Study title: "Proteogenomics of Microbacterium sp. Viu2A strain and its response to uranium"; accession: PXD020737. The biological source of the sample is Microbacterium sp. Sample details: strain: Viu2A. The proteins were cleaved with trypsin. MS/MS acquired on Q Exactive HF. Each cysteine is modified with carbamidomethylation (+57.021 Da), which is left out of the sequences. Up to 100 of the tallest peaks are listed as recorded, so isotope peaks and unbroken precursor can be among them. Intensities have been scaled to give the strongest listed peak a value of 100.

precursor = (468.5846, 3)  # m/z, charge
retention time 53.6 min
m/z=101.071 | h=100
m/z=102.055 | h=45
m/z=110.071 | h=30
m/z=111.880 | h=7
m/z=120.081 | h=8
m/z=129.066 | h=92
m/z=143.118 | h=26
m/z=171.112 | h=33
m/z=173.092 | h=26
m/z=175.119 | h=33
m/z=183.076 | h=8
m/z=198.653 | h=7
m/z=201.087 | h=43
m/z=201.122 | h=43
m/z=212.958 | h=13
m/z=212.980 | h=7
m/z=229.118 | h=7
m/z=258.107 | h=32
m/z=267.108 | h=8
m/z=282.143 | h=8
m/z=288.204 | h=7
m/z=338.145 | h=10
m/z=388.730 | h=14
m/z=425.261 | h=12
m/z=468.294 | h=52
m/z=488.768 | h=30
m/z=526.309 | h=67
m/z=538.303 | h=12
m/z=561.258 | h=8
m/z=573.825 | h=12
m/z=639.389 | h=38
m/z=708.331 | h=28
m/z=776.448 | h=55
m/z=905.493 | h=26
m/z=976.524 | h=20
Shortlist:
- GAEAVAEHLTHLR (0.99)
Mods: none | Formula: C60H98N20O19 | Calculated monoisotopic mass: 1402.7317 Da | Matched intensity: 81% | Order not fixed by the main ion series: G1-A2
Peak annotations:
- a(2), 101.071
- E immonium, 102.055
- H immonium, 110.071
- b(2), 129.066
- int AV-CO, 143.118
- int AV, 171.112
- int AE-CO, 173.092
- y(1), 175.119
- int AE-H2O, 183.076
- int AE, 201.087
- b(3), 258.107
- int EH, 267.108
- y(2), 288.204
- int AEH, 338.145
- y(6)(2+), 388.730
- y(3), 425.261
- y(8)(2+), 488.768
- y(4), 526.309
- y(9)(2+), 538.303
- y(10)(2+), 573.825
- y(5), 639.389
- y(6), 776.448
- y(7), 905.493
- y(8), 976.524